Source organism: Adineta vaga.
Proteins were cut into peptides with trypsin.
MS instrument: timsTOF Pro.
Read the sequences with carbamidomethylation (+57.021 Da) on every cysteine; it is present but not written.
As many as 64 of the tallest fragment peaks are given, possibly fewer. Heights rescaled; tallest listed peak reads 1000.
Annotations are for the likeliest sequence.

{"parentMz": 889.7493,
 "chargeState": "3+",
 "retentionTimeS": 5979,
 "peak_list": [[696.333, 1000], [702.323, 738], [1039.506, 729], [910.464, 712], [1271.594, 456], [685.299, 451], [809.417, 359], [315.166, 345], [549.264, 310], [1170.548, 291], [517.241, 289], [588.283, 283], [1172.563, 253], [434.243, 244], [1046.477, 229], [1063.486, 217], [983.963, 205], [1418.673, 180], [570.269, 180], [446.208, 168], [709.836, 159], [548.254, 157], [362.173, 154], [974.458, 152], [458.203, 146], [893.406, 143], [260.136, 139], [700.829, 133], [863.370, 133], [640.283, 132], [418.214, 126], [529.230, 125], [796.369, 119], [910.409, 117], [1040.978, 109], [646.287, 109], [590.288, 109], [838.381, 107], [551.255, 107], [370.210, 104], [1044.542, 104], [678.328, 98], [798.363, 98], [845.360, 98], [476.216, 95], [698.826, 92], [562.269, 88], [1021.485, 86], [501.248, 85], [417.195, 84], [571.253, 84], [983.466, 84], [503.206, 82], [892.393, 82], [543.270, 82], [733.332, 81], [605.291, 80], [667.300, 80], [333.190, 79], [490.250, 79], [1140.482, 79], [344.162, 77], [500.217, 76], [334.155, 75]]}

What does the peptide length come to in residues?
Peptide length = 22 residues.

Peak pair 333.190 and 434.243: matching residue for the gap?
Here the gap is 101.053, a match for threonine (T) with its residue mass of 101.048.

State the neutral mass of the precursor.
Neutral mass: 2666.226 Da; formula: (m/z − 1.00728) × 3.

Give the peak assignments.
333.190 (y2 +WK) | 434.243 (y3 +T) | 549.264 (y4 +D) | 696.333 (y5 +F) | 809.417 (y6 +L) | 910.464 (y7 +T) | 1039.506 (y8 +E) | 1170.548 (y9 +M) | 1271.594 (y10 +T) | 1418.673 (y11 +F) | 709.836 (y11++) | 983.466 (y15++) | 315.166 (b3 +SLN) | 446.208 (b4 +M) | 517.241 (b5 +A) | 588.283 (b6 +A) | 702.323 (b7 +N) | 1063.486 (b10 +PYT) | 678.328 (y5-H2O) | 700.829 (y11-H2O++) | 974.458 (y15-H2O++) | 500.217 (b5-NH3) | 570.269 (b6-H2O) | 571.253 (b6-NH3) | 685.299 (b7-NH3) | 418.214 (a4) | 334.155 (WF internal) | 344.162 (PYT-H2O internal) | 362.173 (PYT internal) | 476.216 (NPYT internal) | 796.369 (PYTWFT internal)

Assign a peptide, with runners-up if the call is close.
SLNMAANPYTWFTMETLFDTWK, 0.99

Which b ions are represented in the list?
b3, b4, b5, b6, b7 and b10.